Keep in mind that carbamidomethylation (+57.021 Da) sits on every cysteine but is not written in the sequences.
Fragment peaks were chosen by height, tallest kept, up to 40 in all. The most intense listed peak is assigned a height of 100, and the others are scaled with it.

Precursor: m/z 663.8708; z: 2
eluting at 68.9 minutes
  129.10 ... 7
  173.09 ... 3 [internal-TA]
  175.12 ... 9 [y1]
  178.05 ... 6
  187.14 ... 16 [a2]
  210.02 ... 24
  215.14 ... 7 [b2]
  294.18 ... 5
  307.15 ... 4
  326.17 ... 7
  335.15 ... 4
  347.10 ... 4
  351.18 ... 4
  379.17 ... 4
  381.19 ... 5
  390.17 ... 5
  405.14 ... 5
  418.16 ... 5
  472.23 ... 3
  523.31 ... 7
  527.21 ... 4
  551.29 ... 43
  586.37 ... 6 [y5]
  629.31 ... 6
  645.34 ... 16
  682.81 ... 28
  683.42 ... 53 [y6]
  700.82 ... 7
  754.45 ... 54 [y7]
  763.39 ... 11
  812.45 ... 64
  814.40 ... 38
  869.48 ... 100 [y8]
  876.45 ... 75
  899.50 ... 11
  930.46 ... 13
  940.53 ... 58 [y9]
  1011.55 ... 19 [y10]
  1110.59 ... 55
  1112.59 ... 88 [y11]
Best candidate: TITAADAPQVLAR 99%
Elemental formula: C57H99N17O19
Precursor mass error: -2.5 ppm
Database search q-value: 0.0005
Neutral mass: 1325.727 Da
Stretches of unproven order: T1-I2, Q9-A12

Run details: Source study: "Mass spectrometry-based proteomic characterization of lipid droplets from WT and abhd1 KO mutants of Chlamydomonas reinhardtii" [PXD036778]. In terms of species, the sample is from Chlamydomonas reinhardtii. Sample details: material: isolated lipid droplets; treatment: nitrogen starvation; genotype: abhd1-2 knockout. The digesting enzyme was trypsin. Spectrometer: Q Exactive HF.